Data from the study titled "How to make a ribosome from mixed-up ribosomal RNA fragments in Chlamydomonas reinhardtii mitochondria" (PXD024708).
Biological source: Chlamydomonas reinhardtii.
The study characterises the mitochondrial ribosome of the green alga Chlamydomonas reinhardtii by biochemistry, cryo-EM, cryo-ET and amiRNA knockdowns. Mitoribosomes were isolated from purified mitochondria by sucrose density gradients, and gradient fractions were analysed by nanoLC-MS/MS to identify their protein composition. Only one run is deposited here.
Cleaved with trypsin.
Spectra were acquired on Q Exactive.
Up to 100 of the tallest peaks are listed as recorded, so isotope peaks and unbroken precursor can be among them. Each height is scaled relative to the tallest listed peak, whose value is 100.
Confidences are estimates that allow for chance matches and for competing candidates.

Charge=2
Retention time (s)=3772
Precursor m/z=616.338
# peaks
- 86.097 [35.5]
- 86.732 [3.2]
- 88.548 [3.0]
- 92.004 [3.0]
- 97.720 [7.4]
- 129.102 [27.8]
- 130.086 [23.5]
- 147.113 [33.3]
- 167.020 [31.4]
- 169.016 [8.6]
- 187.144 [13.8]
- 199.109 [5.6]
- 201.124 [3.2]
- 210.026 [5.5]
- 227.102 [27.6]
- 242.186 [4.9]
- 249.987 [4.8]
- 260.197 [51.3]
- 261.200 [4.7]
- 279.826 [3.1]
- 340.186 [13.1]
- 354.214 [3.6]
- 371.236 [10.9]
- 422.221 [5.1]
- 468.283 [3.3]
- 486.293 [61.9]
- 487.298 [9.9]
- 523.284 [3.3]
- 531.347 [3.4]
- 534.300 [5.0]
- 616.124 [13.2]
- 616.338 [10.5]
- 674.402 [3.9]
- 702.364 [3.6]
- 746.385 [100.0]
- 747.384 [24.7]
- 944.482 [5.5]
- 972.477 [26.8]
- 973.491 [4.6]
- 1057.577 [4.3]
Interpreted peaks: y1+ = 147.113 | y2+ = 260.197 | y4+ = 486.293 | b3+ = 371.236 | b4+ = 534.300 | b6+ = 746.385 | b7++ = 422.221 | b8+ = 972.477 | y1-H2O+ = 129.102 | y1-NH3+ = 130.086 | y2-H2O+ = 242.186 | y4-H2O+ = 468.283 | b3-NH3+ = 354.214 | a2+ = 187.144 | a8+ = 944.482 | precursor++ = 616.338 | int(PE-CO) = 199.109 | int(PE) = 227.102 | int(PEI) = 340.186 | L/I immonium = 86.097 | y2+ isotope = 261.200 | y4+ isotope = 487.298 | b6+ isotope = 747.384
Rank 1: TIRYPDPEIK
Probability correct: 99%
Elemental formula: C56H90N14O17
Theoretical neutral mass: 1230.6608 Da
Matched intensity: 82%
Backbone bonds with an ion: 6 of 9
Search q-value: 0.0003
Protein: 40S ribosomal protein S4 (CHLRE_06g308250v5, A8IMP6)
Position in protein: 146-155
Order not fixed by the main ion series: T1-R3, P5-D6